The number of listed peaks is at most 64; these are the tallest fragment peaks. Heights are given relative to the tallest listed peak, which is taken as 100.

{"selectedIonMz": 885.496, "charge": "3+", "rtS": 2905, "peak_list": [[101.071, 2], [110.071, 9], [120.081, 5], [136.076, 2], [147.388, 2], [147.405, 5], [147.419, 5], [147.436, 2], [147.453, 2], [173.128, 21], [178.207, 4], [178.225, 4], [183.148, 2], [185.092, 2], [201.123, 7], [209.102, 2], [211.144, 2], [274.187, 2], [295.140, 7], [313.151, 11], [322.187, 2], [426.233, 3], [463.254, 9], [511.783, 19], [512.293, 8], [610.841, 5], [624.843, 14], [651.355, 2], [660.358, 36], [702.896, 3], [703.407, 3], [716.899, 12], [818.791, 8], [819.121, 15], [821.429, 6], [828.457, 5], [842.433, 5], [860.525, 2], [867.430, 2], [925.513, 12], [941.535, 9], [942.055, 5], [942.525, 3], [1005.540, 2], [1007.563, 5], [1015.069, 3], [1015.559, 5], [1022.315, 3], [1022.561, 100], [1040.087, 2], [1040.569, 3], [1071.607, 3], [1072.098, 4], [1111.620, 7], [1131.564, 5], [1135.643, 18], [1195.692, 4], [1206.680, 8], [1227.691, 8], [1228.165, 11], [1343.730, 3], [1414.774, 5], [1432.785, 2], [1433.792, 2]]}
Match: TVPSQIM[+15.9949]GLVVVAHALPPPTINEVR
Conf.: firm, 99%
Formula: C119H200N32O34S | Calculated mass: 2653.4625 Da | Intensity explained: 61% | Cleavages seen: 11 of 24 | Precursor neutral mass: 2653.466 Da
Peak labels: immonium Q at 101.071; immonium H at 110.071; a2 at 173.128; internal LP-CO at 183.148; internal PS at 185.092; b2 at 201.123; internal AH at 209.102; internal LP at 211.144; y2 at 274.187; internal PSQ-H2O at 295.140; internal PSQ at 313.151; internal HAL at 322.187; internal PSQI at 426.233; y8 2+ at 463.254; y9 2+ at 511.783; y9 2+ iso1 at 512.293; y23 3+ at 818.791; y23 3+ iso1 at 819.121; y7 at 828.457; y8 at 925.513; y9-NH3 at 1005.540; y19 2+ at 1015.069; y19 2+ iso1 at 1015.559; y9 at 1022.561; y20 2+ at 1071.607; y20 2+ iso1 at 1072.098; y10 at 1135.643; y11 at 1206.680; y12 at 1343.730; y13 at 1414.774

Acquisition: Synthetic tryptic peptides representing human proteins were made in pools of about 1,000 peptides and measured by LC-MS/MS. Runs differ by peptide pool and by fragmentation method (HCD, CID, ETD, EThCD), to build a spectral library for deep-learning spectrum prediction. Experimental condition: run type: standard; material: synthetic tryptic peptide pool. The instrument in this experiment was Orbitrap Fusion ETD; ions were fragmented by HCD. The sample consists of synthetic peptides.